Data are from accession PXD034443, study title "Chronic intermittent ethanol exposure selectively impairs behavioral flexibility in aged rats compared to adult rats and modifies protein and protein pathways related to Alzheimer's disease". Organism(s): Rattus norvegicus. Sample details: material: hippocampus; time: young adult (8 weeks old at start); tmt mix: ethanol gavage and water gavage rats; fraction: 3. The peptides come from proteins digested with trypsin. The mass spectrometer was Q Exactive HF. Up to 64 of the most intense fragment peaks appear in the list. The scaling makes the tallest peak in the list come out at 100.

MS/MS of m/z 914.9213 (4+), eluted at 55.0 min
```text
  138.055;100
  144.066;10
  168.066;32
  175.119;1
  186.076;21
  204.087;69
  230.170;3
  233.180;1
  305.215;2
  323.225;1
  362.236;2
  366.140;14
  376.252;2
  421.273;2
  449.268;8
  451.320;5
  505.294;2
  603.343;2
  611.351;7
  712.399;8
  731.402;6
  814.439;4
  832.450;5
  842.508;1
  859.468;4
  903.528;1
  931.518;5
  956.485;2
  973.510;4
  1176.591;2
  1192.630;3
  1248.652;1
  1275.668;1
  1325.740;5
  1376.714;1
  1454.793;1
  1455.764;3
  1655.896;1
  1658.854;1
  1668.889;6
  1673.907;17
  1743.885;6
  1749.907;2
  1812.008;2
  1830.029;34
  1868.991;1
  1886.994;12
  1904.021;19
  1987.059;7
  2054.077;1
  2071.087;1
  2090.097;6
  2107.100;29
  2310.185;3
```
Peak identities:
| m/z | ion |
|---|---|
| 138.06 | HexNAc fragment |
| 204.09 | HexNAc |
| 168.07 | HexNAc-2H2O |
| 2107.10 | Y1 |
| 186.08 | HexNAc-H2O |
| 1904.02 | Y0 |
| 366.14 | HexHexNAc |
| 144.07 | HexNAc fragment |
| 712.40 | y3 |
| 449.27 | b2 |
| 611.35 | y2 |
| 731.40 | b5 |
| 451.32 | y1 |
| 832.45 | b6 |
| 931.52 | b7 |
| 973.51 | y5 |
| 859.47 | y4 |
| 814.44 | b6-H2O |
| 2310.19 | Y2 |
| 1192.63 | b9 |
| 1455.76 | y10 |
| 603.34 | b4 |
| 305.22 | intact tag |
| 362.24 | b1 |
| 956.49 | y5-NH3 |
| 421.27 | a2 |
| 903.53 | a7 |
| 1275.67 | b10-H2O |
Call: [TMTpro]-GSPGQTVNFTC[Carbamidomethyl]K[TMTpro] with an N-glycan of about 1753 Da, composition not settled (90%)